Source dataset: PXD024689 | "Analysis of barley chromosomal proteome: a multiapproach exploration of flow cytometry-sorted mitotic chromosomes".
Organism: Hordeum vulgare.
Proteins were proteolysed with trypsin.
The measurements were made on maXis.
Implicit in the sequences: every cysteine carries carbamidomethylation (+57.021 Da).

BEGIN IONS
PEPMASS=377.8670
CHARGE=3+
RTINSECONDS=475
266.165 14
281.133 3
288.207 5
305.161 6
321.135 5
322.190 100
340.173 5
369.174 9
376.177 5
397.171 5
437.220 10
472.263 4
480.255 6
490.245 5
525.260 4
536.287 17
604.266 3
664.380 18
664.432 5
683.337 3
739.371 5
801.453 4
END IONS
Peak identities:
305.161,y2-NH3
322.190,y2
437.220,y3
480.255,int HKVD
536.287,y4
664.380,y5
Candidate sequences: {"AGMAHKVDFR": "90%"}
Modifications: none
Chemical formula: C49H78N16O13S
Calculated mass: 1130.5655 Da
Mass error: +12.1 ppm
Share of listed intensity explained: 66%
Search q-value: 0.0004
Residues the ladder does not order: A1-H5, F9-R10